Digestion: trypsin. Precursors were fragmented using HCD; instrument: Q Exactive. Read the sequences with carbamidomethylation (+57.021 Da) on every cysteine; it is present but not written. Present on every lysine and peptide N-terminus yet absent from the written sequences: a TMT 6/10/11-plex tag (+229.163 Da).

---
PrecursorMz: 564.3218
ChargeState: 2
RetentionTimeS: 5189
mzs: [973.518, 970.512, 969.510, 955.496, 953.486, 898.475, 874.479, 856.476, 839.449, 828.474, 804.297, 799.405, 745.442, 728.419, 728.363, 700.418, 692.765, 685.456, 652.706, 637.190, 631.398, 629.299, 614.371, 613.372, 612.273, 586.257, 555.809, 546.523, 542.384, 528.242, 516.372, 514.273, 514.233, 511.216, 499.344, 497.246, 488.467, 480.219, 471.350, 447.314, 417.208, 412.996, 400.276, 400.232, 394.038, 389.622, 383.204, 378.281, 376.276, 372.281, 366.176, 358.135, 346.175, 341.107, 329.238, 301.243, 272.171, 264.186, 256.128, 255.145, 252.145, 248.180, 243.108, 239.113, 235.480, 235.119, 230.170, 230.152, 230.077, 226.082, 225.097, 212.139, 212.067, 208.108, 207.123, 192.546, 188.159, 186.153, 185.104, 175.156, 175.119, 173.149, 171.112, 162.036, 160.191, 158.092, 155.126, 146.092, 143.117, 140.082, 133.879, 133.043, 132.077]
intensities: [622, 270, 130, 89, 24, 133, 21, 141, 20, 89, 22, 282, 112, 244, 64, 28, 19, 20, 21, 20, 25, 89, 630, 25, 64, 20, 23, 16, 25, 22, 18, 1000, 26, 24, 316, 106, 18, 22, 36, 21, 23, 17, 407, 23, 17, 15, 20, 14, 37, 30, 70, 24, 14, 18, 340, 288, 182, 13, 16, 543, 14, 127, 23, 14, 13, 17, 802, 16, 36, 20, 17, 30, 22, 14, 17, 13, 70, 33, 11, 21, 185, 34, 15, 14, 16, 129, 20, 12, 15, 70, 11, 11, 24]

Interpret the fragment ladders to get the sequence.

The precursor at m/z 564.3218 with charge 2+ has a neutral mass of 1126.629 Da.

y ions, from the C-terminus, starting at water plus a proton (19.018):
y1 175.119: +156.101 = R
y2 272.171: +97.052 = P
y3 400.232: +128.061 = Q
y4 514.273: +114.041 = N
y5 629.299: +115.026 = D
y6 728.363: +99.064 = V
y7 799.405: +71.042 = A
From the final y ion to the whole peptide (MH+): 328.23 = V with the terminal +229.16

b series, N-terminal end first, starting from the mass of a proton (1.007):
b1 329.238: +328.231 = V with the terminal +229.16
b2 400.276: +71.038 = A
b3 499.344: +99.068 = V
b4 614.371: +115.027 = D
b5 728.419: +114.048 = N
b6 856.476: +128.057 = Q
Delta (MH+ - H2O - last b): 253.15 = a gap that may be P + R (this step gives no order)

The matching sequence is VAVDNQPR, which has a calculated mass of 1126.630 Da.

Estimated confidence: 99%
Identified fragments: 175.119 (y1), 272.171 (y2), 400.232 (y3), 514.273 (y4), 629.299 (y5), 728.363 (y6), 799.405 (y7), 329.238 (b1), 400.276 (b2), 499.344 (b3), 614.371 (b4), 728.419 (b5), 856.476 (b6), 158.092 (y1-NH3), 255.145 (y2-NH3), 383.204 (y3-NH3), 497.246 (y4-NH3), 612.273 (y5-NH3), 839.449 (b6-NH3), 301.243 (a1), 372.281 (a2), 471.350 (a3), 700.418 (a5), 828.474 (a6), 555.809 (parent-NH3 2+), 143.117 (internal AV-CO), 171.112 (internal AV), 230.077 (internal DN), 243.108 (internal NQ), 358.135 (internal DNQ), 230.170 (tag ion)